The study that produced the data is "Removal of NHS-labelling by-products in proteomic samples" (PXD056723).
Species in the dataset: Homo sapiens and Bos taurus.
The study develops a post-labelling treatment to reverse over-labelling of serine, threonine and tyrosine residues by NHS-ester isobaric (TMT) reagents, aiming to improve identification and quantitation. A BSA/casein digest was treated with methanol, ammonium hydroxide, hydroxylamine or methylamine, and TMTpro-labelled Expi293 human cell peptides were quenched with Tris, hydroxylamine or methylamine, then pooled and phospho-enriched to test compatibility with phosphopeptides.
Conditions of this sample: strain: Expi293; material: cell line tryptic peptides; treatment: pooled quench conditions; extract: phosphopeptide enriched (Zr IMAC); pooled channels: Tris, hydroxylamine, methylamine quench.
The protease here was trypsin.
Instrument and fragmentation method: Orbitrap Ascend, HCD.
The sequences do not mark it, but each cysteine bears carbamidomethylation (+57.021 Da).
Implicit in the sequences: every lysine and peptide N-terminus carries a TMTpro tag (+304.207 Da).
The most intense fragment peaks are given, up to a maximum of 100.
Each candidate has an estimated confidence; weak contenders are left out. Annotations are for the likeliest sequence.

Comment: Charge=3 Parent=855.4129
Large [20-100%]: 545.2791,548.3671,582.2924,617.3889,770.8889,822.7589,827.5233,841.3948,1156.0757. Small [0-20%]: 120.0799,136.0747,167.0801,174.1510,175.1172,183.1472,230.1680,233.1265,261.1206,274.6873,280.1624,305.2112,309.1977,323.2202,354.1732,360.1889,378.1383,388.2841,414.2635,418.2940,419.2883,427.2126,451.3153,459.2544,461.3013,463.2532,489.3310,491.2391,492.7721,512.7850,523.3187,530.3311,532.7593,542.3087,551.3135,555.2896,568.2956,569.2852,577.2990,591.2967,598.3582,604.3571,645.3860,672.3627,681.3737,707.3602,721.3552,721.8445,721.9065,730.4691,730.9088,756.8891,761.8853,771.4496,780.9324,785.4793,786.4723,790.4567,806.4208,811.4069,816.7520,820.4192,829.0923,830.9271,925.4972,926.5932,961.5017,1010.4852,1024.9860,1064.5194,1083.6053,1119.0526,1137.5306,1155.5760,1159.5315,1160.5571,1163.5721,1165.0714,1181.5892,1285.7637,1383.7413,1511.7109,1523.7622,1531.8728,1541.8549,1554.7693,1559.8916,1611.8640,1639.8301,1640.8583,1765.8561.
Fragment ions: 175.1172: y1 +R | 545.2791: y4 +SPW | 1159.5315: y10 | 841.3948: y15^2 | 418.2940: b1 +I | 489.3310: b2 +A | 617.3889: b3 +Q | 1010.4852: b16^2 | 1024.9860: y19-98^2 | 785.4793: b5-98 | 961.5017: b16-98^2 | 822.7589: precursor-98^3 | 120.0799: imm(F) | 305.2112: cleaved tag
Plausible peptides:
- IAQVS[Phospho]PGPRDSPAFPDSPWR	high
Modifications: phosphorylation on S5 | Formula: C106[13C]7H172N29[15N]2O35P | Precursor error: -14.7 ppm | Backbone bonds with an ion: 7 of 19 | From protein: Inner centromere protein (INCENP, Q9NQS7)